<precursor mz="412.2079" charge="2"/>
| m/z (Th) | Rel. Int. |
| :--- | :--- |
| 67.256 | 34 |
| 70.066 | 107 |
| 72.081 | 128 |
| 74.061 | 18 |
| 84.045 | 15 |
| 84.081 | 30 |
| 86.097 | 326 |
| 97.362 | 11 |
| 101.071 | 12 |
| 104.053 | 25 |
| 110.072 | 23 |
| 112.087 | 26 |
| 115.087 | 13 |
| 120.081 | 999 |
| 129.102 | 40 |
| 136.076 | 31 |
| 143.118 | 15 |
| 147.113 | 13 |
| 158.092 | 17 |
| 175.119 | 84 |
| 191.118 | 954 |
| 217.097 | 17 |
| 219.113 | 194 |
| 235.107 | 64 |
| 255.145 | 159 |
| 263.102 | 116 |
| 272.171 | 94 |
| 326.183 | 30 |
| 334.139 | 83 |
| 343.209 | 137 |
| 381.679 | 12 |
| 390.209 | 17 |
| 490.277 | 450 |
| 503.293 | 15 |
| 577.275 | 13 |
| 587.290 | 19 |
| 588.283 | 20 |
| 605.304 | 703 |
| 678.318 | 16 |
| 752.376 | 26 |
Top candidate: AFDFAPR - confident
Intensity explained: 84%; Protein: Serine--tRNA ligase (serS, A1B4S2); Residues: 133-139; Organism: Paracoccus denitrificans; Residues whose order the peaks leave open: none
Peak identities:
120.081	Imm-F
191.118	a2
605.304	y5
490.277	y4
219.113	b2
255.145	y2-NH3
343.209	y3
263.102	internal-FD
70.066	Imm-P
272.171	y2
175.119	y1
334.139	b3
235.107	internal-FD-CO
326.183	y3-NH3
752.376	y6
112.087	Imm-R-NH3
588.283	y5-NH3
587.290	y5-H2O
158.092	y1-NH3

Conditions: The sample was prepared from Paracoccus denitrificans SD1. Experimental condition: material: cells. Protease used: trypsin. Instrument and fragmentation method: Orbitrap Exploris 480, HCD.